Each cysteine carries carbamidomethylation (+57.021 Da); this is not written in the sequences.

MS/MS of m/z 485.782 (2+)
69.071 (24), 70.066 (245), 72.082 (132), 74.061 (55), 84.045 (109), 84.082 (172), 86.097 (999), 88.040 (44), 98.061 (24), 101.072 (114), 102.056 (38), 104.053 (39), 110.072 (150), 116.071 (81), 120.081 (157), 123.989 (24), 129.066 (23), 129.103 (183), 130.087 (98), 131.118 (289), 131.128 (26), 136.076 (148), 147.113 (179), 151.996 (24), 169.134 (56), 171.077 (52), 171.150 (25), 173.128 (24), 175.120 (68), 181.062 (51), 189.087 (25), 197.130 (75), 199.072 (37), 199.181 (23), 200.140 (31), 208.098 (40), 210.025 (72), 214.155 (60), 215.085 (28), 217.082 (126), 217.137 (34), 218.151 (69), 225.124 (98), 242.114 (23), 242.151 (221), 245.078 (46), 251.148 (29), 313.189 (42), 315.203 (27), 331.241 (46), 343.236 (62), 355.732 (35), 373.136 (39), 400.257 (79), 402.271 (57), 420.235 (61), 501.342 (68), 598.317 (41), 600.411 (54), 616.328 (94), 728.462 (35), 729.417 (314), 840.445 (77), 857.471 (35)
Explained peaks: y1 +K = 147.113, y3 +PV = 343.236, y4 +G = 400.257, y6 +ES = 616.328, y7 +L = 729.417, y8 +Q = 857.471, b2 +LQ = 242.151, y1-H2O = 129.103, y1-NH3 = 130.087, y6-H2O = 598.317, y8-NH3 = 840.445, y8-H2O++ = 420.235, b2-NH3 = 225.124, a2 = 214.155, internal PV-CO = 169.134, internal ES-CO = 189.087, internal PV = 197.130, internal ES-H2O = 199.072, internal ES = 217.082, internal SGP = 242.114, imm. P = 70.066, imm. V = 72.082, imm. E-H2O = 84.045, imm. K-NH3 = 84.082, imm. L/I = 86.097, imm. Q = 101.072, imm. E = 102.056
Potential peptides:
* LQLESGPVK | 99%
PTMs: none
Chemical formula: C43H75N11O14
Share of listed intensity explained: 64%
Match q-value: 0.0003
Source protein: Oxidoreductase NAD-binding domain-containing protein 1 (FUG_LOCUS511991, A0A4V6YWU4)
Protein positions: 74-82
Species: Gibberella zeae
Residues the ladder does not order: E4-S5, P7-V8

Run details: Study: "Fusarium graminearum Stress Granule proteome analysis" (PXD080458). Source organism: Fusarium graminearum. The proteins were cleaved with trypsin. Instrument for these spectra: Q Exactive.